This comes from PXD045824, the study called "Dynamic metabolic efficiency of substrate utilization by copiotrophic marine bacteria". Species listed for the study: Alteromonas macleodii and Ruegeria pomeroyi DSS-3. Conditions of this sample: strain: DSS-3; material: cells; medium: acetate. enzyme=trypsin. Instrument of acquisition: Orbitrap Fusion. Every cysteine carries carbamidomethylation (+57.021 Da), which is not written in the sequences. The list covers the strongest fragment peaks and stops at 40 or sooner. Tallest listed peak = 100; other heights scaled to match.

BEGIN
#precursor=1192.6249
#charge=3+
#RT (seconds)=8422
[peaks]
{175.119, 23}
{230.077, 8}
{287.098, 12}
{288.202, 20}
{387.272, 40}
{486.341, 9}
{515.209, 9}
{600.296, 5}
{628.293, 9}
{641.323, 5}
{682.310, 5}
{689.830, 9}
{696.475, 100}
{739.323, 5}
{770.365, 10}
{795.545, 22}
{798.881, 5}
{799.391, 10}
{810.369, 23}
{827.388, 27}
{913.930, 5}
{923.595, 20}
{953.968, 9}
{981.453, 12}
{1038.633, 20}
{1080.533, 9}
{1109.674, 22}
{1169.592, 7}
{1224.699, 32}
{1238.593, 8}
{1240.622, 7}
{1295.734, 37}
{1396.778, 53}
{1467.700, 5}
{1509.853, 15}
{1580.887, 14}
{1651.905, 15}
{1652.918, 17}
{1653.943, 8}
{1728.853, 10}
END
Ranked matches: {"NDGIDIAGAPGSAVSAAEAGTVAAITADADQVPIVVIR": 0.99}
Calculated monoisotopic mass: 3574.8479 Da | Backbone bonds with an ion: 23 of 37 | Taxon: Ruegeria pomeroyi | Measured neutral mass: 3574.853 Da | Order not shown by the fragments: N1-D2, I4-D5, A7-A9, P10-G11, S12-V14, S15-A17, E18-V22, P33-I34
What each peak is:
175.119,y1
230.077,b2
287.098,b3
288.202,y2
387.272,y3
486.341,y4
515.209,b5
600.296,a6
628.293,b6
682.310,b7-NH3
696.475,y6
739.323,b8-NH3
795.545,y7
799.391,a9
810.369,b9-NH3
827.388,b9
923.595,y8
981.453,b11
1038.633,y9
1109.674,y10
1224.699,y11
1238.593,b14
1295.734,y12
1396.778,y13
1467.700,b17
1509.853,y14
1580.887,y15
1651.905,y16
1652.918,y16 13C